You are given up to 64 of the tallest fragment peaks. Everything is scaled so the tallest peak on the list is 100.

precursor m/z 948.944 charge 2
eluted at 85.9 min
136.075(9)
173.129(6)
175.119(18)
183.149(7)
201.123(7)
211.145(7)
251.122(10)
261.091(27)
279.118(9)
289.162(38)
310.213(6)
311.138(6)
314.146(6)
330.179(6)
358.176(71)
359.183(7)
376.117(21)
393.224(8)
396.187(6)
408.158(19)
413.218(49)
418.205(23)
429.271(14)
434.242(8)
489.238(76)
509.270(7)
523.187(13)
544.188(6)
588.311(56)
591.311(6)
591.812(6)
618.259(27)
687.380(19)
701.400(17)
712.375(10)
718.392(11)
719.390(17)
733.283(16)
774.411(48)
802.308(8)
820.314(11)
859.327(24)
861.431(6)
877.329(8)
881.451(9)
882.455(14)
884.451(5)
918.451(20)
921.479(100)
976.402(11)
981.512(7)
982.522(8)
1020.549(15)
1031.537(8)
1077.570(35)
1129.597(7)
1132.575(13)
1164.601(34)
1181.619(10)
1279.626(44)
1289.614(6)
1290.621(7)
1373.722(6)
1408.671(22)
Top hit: (-17.03)-QVFMEDSGVFSVVAENR
Probability correct: 99%
Not ruled out: none in contention
Calculated monoisotopic mass: 1895.8724 Da; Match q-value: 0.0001; Protein match: Titin (PSYICH_LOCUS13344, A0A9P0D1M7); Position in protein: 4475-4491; Neutral mass: 1895.873 Da; Residues the ladder does not order: Q1-F3, M4-E5
Ion assignments: 921.48: y8, 489.24: y4, 358.18: b3, 588.31: y5, 774.41: y7, 1279.63: y12, 289.16: y2, 1077.57: y10, 1164.60: y11, 261.09: int. ME, 618.26: b5, 859.33: b8-H2O, 418.21: y3, 376.12: int. MED, 408.16: int. FME, 687.38: y6, 175.12: y1, 733.28: b6, 1020.55: y9, 523.19: int. FMED, 976.40: b9, 820.31: b7, 251.12: int. FM-CO, 279.12: int. FM, 802.31: b7-H2O, 330.18: a3

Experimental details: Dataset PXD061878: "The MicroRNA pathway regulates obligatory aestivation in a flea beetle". Sample from Psylliodes chrysocephalus. Sample conditions: material: whole body, adult females (pool of 4). Digest: trypsin. MS2 spectra: HCD, acquired on Q Exactive.